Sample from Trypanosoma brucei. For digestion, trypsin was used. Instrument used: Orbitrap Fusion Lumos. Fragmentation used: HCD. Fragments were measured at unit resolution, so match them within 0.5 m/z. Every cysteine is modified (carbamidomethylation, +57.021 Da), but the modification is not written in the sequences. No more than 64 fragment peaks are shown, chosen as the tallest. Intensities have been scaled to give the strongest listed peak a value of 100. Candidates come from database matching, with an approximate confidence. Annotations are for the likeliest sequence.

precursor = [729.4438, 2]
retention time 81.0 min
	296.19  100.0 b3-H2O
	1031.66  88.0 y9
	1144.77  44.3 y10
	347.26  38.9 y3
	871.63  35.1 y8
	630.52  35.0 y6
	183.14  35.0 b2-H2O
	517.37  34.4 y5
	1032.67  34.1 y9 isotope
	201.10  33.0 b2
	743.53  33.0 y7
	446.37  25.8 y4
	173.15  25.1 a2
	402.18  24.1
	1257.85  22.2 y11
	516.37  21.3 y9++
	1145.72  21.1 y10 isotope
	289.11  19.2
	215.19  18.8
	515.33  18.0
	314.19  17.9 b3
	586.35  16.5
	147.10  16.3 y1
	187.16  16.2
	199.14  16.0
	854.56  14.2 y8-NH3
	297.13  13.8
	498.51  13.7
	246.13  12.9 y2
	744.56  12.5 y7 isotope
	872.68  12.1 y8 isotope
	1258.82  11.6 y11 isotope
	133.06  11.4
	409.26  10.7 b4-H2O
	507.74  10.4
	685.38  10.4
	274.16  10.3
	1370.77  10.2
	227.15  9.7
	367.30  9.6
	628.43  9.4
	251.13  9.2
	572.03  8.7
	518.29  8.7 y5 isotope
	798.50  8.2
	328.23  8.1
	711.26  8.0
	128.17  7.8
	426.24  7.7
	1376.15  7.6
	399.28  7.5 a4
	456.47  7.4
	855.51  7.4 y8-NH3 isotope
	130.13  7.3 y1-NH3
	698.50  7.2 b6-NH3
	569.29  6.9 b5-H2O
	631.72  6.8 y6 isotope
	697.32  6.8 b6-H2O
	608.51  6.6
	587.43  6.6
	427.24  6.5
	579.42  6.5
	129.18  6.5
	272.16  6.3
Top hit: VTLLCQLLAVTVK, 0.99
Mods: only the fixed ones
Formula: C66H120N16O18S
Precursor mass error: +3.0 ppm
Explained intensity: 69%
Protein match: Uncharacterized protein (Tb08.5H5.720, Q57UI2)
Taxon: Trypanosoma brucei
Measured neutral mass: 1456.873 Da
Order not fixed by the main ion series: V1-T2